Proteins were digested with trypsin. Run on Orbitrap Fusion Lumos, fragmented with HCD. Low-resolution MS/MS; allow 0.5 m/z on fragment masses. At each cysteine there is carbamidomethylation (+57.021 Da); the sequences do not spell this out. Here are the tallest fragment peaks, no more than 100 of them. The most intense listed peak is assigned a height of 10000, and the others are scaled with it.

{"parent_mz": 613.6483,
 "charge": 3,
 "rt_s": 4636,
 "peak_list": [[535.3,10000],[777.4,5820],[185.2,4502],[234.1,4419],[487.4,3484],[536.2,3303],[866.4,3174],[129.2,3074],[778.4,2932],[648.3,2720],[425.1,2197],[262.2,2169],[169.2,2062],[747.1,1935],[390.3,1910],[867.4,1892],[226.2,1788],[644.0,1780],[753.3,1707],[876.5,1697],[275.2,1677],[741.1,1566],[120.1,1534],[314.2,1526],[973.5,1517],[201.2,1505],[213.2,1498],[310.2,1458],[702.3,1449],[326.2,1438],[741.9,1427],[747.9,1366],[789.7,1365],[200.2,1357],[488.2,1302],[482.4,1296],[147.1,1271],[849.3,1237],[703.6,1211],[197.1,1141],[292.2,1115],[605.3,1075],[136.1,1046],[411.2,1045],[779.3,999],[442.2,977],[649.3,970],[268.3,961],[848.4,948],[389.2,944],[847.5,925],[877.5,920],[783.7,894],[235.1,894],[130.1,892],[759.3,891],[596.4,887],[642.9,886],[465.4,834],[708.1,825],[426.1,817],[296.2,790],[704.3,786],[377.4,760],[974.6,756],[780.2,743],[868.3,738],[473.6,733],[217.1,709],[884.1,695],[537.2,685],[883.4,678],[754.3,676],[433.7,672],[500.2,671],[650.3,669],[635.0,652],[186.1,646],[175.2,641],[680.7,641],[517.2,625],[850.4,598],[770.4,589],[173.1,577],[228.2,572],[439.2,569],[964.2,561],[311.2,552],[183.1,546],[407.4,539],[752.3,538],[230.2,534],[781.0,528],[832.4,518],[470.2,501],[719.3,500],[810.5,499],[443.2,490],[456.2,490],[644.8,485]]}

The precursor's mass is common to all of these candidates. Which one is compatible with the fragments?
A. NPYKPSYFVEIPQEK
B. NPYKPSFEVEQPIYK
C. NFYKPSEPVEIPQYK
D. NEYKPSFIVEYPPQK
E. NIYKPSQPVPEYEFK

C, peptide NFYKPSEPVEIPQYK.

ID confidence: 0.99
Marked peaks: 147.1 (y1), 310.2 (y2), 535.3 (y4), 648.3 (y5), 777.4 (y6), 389.2 (y6^2), 876.5 (y7), 973.5 (y8), 487.4 (y8^2), 708.1 (y12^2), 789.7 (y13^2), 262.2 (b2), 425.1 (b3), 866.4 (b7), 433.7 (b7^2), 482.4 (b8^2), 596.4 (b10^2), 129.2 (y1-H2O), 517.2 (y4-H2O), 759.3 (y6-H2O), 719.3 (b6-H2O), 848.4 (b7-H2O), 234.1 (a2), 268.3 (y4^2 or b4-H2O^2), 644.0 (y11^2 or b11-H2O^2), 120.1 (imm. F), 136.1 (imm. Y), 426.1 (b3+i), 536.2 (y4+i), 649.3 (y5+i), 778.4 (y6+i), 867.4 (b7+i), 877.5 (y7+i), 974.6 (y8+i)